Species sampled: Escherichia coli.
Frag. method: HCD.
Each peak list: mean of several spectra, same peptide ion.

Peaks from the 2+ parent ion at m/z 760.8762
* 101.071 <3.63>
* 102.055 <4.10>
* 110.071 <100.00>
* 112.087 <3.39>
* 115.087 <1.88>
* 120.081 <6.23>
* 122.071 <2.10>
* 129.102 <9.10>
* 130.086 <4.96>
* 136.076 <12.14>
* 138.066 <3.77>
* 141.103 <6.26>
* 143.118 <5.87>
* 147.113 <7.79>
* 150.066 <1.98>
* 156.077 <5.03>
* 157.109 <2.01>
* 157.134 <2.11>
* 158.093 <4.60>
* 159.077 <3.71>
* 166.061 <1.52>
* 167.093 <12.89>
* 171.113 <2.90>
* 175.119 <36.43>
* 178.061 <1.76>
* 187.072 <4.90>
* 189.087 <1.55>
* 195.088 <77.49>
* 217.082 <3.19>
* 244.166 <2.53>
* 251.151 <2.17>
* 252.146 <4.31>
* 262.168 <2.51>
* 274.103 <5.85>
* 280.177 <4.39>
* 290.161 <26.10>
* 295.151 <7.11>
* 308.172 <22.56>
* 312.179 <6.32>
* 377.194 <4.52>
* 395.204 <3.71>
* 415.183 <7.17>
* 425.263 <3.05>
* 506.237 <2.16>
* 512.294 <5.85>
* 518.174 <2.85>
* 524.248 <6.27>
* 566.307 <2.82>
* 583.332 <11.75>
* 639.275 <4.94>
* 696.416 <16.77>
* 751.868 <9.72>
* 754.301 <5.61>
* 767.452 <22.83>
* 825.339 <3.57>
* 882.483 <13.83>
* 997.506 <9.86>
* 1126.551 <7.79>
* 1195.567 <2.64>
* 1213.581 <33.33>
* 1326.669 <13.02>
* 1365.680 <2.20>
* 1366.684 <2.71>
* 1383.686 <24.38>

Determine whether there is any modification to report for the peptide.
No reportable modification.

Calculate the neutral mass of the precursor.
1519.738 Da; that is (m/z − 1.00728) times 2.

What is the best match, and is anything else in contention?
HGISEDDAIASIHR
ID confidence: very strong

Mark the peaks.
102.055 imm E, 110.071 imm H, 112.087 imm R-NH3, 143.118 int(GI-CO), 157.109 y1-H2O, 158.093 y1-NH3, 159.077 int(AS), 167.093 a2, 171.113 int(GI), 175.119 y1, 187.072 int(DA), 189.087 int(SE-CO), 195.088 b2, 217.082 int(SE), 251.151 int(IH), 280.177 a3, 290.161 b3-H2O, 295.151 y2-NH3, 308.172 b3, 312.179 y2, 377.194 b4-H2O, 395.204 b4, 415.183 int(DDAI), 425.263 y3, 506.237 b5-H2O, 512.294 y4, 524.248 b5, 566.307 y5-NH3, 583.332 y5, 639.275 b6, 696.416 y6, 751.868 precursor-H2O 2+, 754.301 b7, 767.452 y7, 825.339 b8, 882.483 y8, 997.506 y9, 1126.551 y10, 1195.567 y11-H2O, 1213.581 y11, 1326.669 y12, 1365.680 y13-H2O, 1366.684 y13-H2O isotope, 1383.686 y13

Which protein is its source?
4-aminobutyrate aminotransferase GabT (gabT, P22256), residues 176 to 189.